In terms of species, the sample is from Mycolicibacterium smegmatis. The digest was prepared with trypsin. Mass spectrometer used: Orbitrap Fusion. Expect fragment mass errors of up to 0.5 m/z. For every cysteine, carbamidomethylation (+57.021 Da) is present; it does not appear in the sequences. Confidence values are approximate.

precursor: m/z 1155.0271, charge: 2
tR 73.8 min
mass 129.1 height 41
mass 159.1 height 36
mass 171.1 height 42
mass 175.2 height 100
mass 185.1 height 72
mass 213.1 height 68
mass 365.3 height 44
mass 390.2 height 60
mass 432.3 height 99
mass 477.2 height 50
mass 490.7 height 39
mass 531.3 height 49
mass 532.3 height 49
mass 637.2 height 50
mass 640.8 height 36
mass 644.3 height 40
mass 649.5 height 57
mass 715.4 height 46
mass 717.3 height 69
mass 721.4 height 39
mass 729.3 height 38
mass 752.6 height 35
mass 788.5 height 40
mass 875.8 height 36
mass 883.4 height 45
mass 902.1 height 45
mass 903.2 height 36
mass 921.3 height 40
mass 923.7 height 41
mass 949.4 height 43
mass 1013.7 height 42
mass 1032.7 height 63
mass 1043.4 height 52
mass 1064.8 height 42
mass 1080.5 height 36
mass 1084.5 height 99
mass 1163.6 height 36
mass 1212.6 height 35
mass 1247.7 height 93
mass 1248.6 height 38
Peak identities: y1 +R at 175.2, y4 +SAG at 390.2, y5 +S at 477.2, y8 +YGW at 883.4, y11 +GGS at 1084.5, y12 +Y at 1247.7, b9 at 949.4, a2 at 171.1, a7 at 721.4, imm(W) at 159.1, y12 isotope at 1248.6
Putative peptide: VVDTYGNEAIYGGSYGWSSAGR
Estimated confidence: high
Runners-up: none found
Mods: none; Chemical formula: C102H145N27O35; Backbone bonds with an ion: 7 of 21; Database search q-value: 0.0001; Protein match: Biotin sulfoxide reductase bisC (Molybdopterin oxidoreductase) (bisC, I7G9A9); Measured neutral mass: 2308.040 Da; Order not fixed by the main ion series: V1-A9, G12-S14, Y15-W17, S19-G21